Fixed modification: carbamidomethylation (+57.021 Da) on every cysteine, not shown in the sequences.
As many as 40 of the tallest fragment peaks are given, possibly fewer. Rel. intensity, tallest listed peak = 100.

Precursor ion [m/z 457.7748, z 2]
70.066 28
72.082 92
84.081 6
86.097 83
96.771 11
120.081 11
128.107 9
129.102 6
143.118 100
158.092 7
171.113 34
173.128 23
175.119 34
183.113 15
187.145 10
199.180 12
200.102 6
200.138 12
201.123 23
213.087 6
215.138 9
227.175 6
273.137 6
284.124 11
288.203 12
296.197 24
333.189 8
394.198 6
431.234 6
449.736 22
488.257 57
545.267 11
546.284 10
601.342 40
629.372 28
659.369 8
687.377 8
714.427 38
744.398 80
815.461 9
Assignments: 175.119 y1 +R, 431.234 y4 +QGA, 488.257 y5 +G, 601.342 y6 +L, 714.427 y7 +L, 815.461 y8 +T, 201.123 b2 +VT, 158.092 y1-NH3, 183.113 b2-H2O, 296.197 b3-H2O, 173.128 a2, 143.118 int LG-CO, 171.113 int LG, 187.145 int TL-CO, 199.180 int LL-CO, 215.138 int TL, 227.175 int LL, 72.082 immonium V, 86.097 immonium L/I
First choice: VTLLGQGAR (99%)
Mods: none
Monoisotopic mass: 913.5345 Da
Explained intensity: 67%
Cleavages seen: 6 of 8
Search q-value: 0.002
Observed mass: 913.535 Da
Termini: one end was not made by the enzyme
Order not fixed by the main ion series: Q6-A8

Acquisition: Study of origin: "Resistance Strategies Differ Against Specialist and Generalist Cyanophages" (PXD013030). Experimental condition: organism: Synechococcus; treatment: cyanophage infection. The peptides result from digestion with trypsin. MS instrument: Q Exactive | fragmentation: HCD.